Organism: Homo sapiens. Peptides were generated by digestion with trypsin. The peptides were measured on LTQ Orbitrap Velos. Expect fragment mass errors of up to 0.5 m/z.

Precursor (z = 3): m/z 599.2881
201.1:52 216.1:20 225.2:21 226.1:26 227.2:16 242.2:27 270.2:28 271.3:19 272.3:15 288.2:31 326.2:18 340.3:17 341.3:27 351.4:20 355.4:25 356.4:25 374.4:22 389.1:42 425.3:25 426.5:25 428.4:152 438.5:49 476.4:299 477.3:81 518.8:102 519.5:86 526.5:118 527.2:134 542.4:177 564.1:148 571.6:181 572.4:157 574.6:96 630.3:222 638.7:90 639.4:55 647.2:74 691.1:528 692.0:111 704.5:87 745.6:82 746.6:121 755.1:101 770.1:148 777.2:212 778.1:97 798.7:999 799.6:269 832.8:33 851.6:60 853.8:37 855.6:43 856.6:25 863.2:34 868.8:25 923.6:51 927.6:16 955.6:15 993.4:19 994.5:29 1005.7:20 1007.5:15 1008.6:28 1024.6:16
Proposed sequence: AESQSQEK[+57.0215]M[+15.9949]DISTLR
Match confidence: low
Next best: AESQSQE[+57.0215]KM[+15.9949]DISTLR (very low); AESQSQEKM[+15.9949]D[+57.0215]ISTLR (very low)
Species: Homo sapiens | Precursor neutral mass: 1794.842 Da
Annotated peaks (best match):
201.1 52 b2
216.1 20 unknown
225.2 21 unknown
226.1 26 unknown
227.2 16 unknown
242.2 27 unknown
270.2 28 unknown
271.3 19 unknown
272.3 15 unknown
288.2 31 unknown
326.2 18 unknown
340.3 17 unknown
341.3 27 unknown
351.4 20 unknown
355.4 25 unknown
356.4 25 unknown
374.4 22 unknown
389.1 42 y3
425.3 25 unknown
426.5 25 unknown
428.4 152 unknown
438.5 49 unknown
476.4 299 y4
477.3 81 y4 iso1
518.8 102 y8++
519.5 86 unknown
526.5 118 unknown
527.2 134 unknown
542.4 177 unknown
564.1 148 unknown
571.6 181 unknown
572.4 157 unknown
574.6 96 unknown
630.3 222 unknown
638.7 90 unknown
639.4 55 unknown
647.2 74 y10++
691.1 528 y11++
692.0 111 unknown
704.5 87 b12++ or y6
745.6 82 unknown
746.6 121 unknown
755.1 101 y12++ or b13++
770.1 148 unknown
777.2 212 unknown
778.1 97 unknown
798.7 999 y13++
799.6 269 unknown
832.8 33 unknown
851.6 60 y7
853.8 37 unknown
855.6 43 unknown
856.6 25 unknown
863.2 34 y14++
868.8 25 unknown
923.6 51 unknown
927.6 16 unknown
955.6 15 unknown
993.4 19 unknown
994.5 29 unknown
1005.7 20 unknown
1007.5 15 unknown
1008.6 28 unknown
1024.6 16 unknown